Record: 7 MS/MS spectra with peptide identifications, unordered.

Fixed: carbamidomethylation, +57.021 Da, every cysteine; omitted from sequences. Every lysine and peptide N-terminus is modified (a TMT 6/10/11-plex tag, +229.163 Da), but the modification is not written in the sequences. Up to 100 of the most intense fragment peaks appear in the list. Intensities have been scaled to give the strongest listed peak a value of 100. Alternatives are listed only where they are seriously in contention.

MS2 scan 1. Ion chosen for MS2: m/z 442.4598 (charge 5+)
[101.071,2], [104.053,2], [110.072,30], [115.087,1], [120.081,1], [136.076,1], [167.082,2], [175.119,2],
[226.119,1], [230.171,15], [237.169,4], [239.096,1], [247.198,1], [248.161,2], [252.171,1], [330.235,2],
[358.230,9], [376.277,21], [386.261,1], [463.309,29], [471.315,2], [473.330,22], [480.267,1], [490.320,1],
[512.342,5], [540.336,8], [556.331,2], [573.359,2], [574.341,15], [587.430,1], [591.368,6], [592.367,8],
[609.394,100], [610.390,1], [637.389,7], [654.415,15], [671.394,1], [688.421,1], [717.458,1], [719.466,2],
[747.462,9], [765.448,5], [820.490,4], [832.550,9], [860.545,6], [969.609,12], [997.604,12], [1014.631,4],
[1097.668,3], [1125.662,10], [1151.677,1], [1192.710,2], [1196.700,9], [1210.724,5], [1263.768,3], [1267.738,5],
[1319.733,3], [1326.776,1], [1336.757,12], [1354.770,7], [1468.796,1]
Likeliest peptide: KCLHQAASMIHPK
Confidence in the match: 0.99
Formula: C89[13C]12H169N24[15N]3O23S2
Monoisotopic mass: 2207.2640 Da
Cleavages seen: 11 of 12
Peak assignments: Q immonium at 101.071, M immonium at 104.053, H immonium at 110.072, intact tag at 230.171, y2(2+) at 237.169, y1 at 376.277, y2 at 473.330, b1 at 587.430, y3 at 610.390, a2 at 719.466, b2 at 747.462, a3 at 832.550, b3 at 860.545, a4 at 969.609, b4 at 997.604, a5 at 1097.668, b5 at 1125.662, b6 at 1196.700, b7 at 1267.738, a8 at 1326.776, b8-H2O at 1336.757, b8 at 1354.770, b9-NH3 at 1468.796

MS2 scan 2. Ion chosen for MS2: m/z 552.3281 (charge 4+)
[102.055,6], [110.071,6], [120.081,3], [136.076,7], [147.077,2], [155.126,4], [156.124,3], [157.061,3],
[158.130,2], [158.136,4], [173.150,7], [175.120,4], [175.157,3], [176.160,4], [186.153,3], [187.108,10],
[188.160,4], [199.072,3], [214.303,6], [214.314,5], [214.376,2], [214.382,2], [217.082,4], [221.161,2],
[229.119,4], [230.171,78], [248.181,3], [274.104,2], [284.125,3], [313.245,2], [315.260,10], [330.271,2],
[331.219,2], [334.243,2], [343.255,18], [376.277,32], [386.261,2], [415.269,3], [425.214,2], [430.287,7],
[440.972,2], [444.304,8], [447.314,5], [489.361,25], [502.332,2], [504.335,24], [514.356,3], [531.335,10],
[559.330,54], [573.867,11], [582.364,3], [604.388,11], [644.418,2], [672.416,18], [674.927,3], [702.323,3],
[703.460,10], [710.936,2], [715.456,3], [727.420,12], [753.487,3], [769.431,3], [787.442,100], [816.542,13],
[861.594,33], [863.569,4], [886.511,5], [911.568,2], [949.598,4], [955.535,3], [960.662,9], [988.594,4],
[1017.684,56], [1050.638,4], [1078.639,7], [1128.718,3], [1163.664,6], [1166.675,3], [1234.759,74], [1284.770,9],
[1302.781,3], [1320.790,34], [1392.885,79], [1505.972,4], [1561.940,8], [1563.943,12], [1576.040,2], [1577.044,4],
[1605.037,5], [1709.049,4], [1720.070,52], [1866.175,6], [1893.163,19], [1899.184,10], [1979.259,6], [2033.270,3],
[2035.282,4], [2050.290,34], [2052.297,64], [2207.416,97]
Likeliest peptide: LSEIDVSSEGVKGAK
Confidence in the match: 0.99
Formula: C88[13C]12H171N20[15N]3O31
Monoisotopic mass: 2205.2825 Da
Cleavages seen: 13 of 14
Peak assignments: E immonium at 102.055, intact tag at 230.171, int. SEG at 274.104, a1 at 315.260, b1 at 343.255, y1 at 376.277, b2 at 430.287, y2 at 447.314, y3 at 504.335, int. GVK at 514.356, a3 at 531.335, b3 at 559.330, y7(2+) at 573.867, a4 at 644.418, b4 at 672.416, b5-H2O at 769.431, b5 at 787.442, y4 at 861.594, b6 at 886.511, b7-H2O at 955.535, y5 at 960.662, y6 at 1017.684, y7-H2O at 1128.718, y9-H2O at 1302.781, y9 at 1320.790

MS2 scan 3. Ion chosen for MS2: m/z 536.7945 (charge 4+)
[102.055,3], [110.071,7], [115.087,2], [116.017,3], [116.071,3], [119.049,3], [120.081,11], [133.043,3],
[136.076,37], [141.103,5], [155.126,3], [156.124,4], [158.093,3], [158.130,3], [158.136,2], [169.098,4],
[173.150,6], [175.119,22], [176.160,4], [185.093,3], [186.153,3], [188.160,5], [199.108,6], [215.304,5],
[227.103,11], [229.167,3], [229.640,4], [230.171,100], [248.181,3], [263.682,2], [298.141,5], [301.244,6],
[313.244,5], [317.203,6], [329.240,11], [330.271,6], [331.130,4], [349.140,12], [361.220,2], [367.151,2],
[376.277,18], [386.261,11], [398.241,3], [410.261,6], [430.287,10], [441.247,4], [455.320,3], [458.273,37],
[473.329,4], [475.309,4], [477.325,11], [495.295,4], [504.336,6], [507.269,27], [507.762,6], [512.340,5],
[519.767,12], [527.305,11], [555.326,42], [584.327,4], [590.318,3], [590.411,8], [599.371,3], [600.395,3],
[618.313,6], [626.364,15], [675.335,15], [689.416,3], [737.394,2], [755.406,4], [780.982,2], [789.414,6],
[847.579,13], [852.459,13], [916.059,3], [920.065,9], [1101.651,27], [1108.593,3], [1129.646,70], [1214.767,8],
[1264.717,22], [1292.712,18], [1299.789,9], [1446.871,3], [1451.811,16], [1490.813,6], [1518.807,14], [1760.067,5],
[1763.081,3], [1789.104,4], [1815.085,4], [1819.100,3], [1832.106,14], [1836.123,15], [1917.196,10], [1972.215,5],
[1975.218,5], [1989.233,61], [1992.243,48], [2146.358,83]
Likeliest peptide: VECGPKYPEAPPSVR
Confidence in the match: 0.99
Formula: C90[13C]8H156N22[15N]2O27S
Monoisotopic mass: 2143.1502 Da
Cleavages seen: 11 of 14
Peak assignments: E immonium at 102.055, C(cam) immonium at 133.043, Y immonium at 136.076, y1-NH3 at 158.093, y1 at 175.119, y4(2+) at 229.640, intact tag at 230.171, int. PEA at 298.141, a1 at 301.244, b1 at 329.240, y3 at 361.220, a2 at 430.287, y4-NH3 at 441.247, int. GPK at 512.340, y5 at 555.326, a3 at 590.318, b3 at 618.313, y6 at 626.364, b4 at 675.335, y7-H2O at 737.394, y7 at 755.406, y8 at 852.459, a6 at 1101.651, b6 at 1129.646, a7 at 1264.717, b7 at 1292.712, a9 at 1490.813, b9 at 1518.807

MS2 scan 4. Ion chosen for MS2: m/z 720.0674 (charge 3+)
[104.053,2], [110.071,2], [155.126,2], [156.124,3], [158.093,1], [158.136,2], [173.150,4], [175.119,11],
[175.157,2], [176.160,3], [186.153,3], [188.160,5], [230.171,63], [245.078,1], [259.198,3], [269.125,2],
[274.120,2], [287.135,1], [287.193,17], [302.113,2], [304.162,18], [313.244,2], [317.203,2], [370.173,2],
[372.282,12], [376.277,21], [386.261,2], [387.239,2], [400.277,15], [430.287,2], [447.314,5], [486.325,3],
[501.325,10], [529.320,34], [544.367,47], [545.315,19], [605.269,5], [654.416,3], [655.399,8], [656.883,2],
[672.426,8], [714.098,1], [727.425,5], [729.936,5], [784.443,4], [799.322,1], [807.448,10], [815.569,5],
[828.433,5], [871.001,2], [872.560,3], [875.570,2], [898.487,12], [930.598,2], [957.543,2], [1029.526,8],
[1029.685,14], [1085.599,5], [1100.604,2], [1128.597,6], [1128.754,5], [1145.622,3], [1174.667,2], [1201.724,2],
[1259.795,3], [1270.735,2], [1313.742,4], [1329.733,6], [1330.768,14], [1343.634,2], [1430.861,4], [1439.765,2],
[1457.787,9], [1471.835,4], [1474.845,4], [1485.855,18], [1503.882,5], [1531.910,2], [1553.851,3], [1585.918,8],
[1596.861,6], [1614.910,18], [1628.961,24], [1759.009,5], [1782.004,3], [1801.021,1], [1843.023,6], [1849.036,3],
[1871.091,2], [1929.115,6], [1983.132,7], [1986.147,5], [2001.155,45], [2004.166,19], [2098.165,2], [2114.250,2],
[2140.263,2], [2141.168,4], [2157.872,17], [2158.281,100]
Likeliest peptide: SLDPADERDDVLAKR
Confidence in the match: 0.90
Formula: C86[13C]8H158N24[15N]2O31
Monoisotopic mass: 2157.1795 Da
Cleavages seen: 8 of 14
Peak assignments: y1-NH3 at 158.093, y1 at 175.119, intact tag at 230.171, b1 at 317.203, b2 at 430.287, b3 at 545.315, y9-H2O(2+) at 656.883, y12(2+) at 807.448, y5 at 815.569, b6 at 828.433, y6 at 930.598, y8 at 1201.724, y9-NH3 at 1313.742, y9 at 1330.768, b10 at 1343.634, y12-NH3 at 1596.861

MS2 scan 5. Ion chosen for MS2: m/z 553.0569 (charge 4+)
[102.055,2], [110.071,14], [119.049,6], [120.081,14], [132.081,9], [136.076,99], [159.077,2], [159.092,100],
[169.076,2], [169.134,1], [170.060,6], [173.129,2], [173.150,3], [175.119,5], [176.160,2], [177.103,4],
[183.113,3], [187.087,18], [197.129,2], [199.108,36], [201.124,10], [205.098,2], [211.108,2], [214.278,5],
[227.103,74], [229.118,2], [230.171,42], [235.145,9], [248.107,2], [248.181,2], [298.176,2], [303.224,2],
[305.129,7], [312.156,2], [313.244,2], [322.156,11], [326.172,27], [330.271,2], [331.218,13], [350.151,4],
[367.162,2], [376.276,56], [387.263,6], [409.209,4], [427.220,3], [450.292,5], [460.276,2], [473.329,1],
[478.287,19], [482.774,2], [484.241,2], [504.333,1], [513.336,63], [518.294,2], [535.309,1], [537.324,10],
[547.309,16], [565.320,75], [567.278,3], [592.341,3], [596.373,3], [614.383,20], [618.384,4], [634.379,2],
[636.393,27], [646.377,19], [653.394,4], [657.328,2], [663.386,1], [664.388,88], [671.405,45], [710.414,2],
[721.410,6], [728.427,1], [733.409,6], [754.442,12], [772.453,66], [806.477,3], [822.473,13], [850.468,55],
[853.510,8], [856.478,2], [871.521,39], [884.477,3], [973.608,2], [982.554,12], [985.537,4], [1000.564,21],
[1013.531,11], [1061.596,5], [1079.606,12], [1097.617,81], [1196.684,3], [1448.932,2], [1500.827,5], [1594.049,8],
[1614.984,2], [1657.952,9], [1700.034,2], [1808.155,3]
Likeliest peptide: TFSVWYVPEVTGTHK
Confidence in the match: 0.99
Formula: C99[13C]8H159N21[15N]2O27
Monoisotopic mass: 2208.1985 Da
Cleavages seen: 14 of 14
Peak assignments: E immonium at 102.055, H immonium at 110.071, F immonium at 120.081, Y immonium at 136.076, int. TG at 159.077, W immonium at 159.092, int. VP-CO at 169.134, int. VT-CO at 173.129, int. VT-H2O at 183.113, int. VP at 197.129, int. PE-CO at 199.108, int. VT at 201.124, int. EV-H2O at 211.108, int. PE at 227.103, int. EV at 229.118, intact tag at 230.171, a1 at 303.224, int. WY-CO at 322.156, int. VPE at 326.172, b1 at 331.218, int. WY at 350.151, y1 at 376.276, int. PEVT at 427.220, a2 at 450.292, b2-H2O at 460.276, b2 at 478.287, int. PEVTG at 484.241, y2 at 513.336, a3 at 537.324, b3-H2O at 547.309, b3 at 565.320, y3-H2O at 596.373, y3 at 614.383, a4 at 636.393, b4-H2O at 646.377, y4-H2O at 653.394, b4 at 664.388, y4 at 671.405, y5-H2O at 754.442, y5 at 772.453, a5 at 822.473, b5 at 850.468, y6-H2O at 853.510, y6 at 871.521, y7-H2O at 982.554, a6 at 985.537, y7 at 1000.564, b6 at 1013.531, y8-H2O at 1079.606, y8 at 1097.617, y9 at 1196.684

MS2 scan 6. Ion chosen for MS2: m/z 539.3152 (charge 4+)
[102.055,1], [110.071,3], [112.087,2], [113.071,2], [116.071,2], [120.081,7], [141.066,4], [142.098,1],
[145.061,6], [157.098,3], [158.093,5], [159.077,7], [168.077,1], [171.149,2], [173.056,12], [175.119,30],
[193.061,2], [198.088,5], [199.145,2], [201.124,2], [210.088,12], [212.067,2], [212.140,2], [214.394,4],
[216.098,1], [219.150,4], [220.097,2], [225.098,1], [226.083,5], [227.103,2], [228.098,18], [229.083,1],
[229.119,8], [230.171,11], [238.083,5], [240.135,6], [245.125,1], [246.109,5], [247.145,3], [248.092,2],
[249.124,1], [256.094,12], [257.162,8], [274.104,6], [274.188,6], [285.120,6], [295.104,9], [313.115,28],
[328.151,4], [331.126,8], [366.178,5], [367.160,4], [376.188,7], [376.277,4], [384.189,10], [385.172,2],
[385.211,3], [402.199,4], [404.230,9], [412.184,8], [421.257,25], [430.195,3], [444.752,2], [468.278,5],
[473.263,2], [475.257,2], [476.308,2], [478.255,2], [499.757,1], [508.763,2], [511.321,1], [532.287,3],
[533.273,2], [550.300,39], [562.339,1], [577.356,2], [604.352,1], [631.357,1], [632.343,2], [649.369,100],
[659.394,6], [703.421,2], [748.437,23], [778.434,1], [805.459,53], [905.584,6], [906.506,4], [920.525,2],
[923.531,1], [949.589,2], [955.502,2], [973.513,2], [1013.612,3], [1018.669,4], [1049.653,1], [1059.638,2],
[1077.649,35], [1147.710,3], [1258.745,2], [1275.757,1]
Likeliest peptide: FVTSNTQELGKDK
Confidence in the match: 0.90
Formula: C87[13C]12H163N20[15N]3O29
Monoisotopic mass: 2153.2301 Da
Cleavages seen: 7 of 12
Peak assignments: E immonium at 102.055, F immonium at 120.081, intact tag at 230.171, y1 at 376.277, b2 at 476.308, b3 at 577.356, b5 at 778.434, y4 at 905.584, y5 at 1018.669, y6 at 1147.710, y7-NH3 at 1258.745

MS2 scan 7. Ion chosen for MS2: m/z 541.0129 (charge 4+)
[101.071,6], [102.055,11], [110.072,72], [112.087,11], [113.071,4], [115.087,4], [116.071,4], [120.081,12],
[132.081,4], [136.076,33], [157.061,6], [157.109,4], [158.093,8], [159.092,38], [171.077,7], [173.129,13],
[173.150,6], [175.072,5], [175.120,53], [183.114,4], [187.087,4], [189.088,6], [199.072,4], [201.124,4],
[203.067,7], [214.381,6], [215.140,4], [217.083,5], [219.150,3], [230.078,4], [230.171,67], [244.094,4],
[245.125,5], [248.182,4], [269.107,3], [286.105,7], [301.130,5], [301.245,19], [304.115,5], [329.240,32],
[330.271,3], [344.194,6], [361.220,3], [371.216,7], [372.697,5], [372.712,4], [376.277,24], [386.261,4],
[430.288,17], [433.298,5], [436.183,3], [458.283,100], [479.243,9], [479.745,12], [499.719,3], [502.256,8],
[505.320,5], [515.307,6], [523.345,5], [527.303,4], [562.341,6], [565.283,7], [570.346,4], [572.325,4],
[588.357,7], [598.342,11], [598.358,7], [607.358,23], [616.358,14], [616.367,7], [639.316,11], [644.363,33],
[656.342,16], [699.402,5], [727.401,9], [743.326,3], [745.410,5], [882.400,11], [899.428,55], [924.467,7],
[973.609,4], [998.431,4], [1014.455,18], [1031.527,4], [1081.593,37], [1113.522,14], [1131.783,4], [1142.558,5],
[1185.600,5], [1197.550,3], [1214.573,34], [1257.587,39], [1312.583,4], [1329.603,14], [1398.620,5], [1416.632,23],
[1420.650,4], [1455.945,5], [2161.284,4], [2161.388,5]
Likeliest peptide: VEWTSDTVDNEHMGRR
Confidence in the match: 0.99
Formula: C87[13C]4H142N27[15N]O31S
Monoisotopic mass: 2160.0221 Da
Cleavages seen: 11 of 15
Peak assignments: E immonium at 102.055, H immonium at 110.072, R-NH3 immonium at 112.087, y1-H2O at 157.109, y1-NH3 at 158.093, W immonium at 159.092, int. TS-H2O at 171.077, int. TV-CO at 173.129, int. SD-CO at 175.072, y1 at 175.120, int. TV-H2O at 183.114, int. TS at 189.088, int. DT-H2O at 199.072, int. TV at 201.124, int. SD at 203.067, int. DT at 217.083, int. DN at 230.078, intact tag at 230.171, int. NE at 244.094, int. HM at 269.107, int. TSD-H2O at 286.105, a1 at 301.245, int. TSD at 304.115, b1 at 329.240, y3-NH3 at 371.216, a2 at 430.288, b2 at 458.283, y4-NH3 at 502.256, a3 at 616.367, y5-NH3 at 639.316, b3 at 644.363, y5 at 656.342, b4-H2O at 727.401, b4 at 745.410, y7-NH3 at 882.400, y7 at 899.428, y8 at 1014.455, y9 at 1113.522, y10-NH3 at 1197.550, y10 at 1214.573, y11-NH3 at 1312.583, y11 at 1329.603, y12-H2O at 1398.620, y12 at 1416.632

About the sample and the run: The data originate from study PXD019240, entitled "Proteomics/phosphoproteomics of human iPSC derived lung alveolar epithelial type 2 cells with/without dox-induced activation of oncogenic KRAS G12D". The sample is from Homo sapiens. Protease for the digest: trypsin. Spectra were acquired on Q Exactive HF-X. Multiply charged fragments may be listed at their singly charged m/z, since the data were charge-deconvoluted.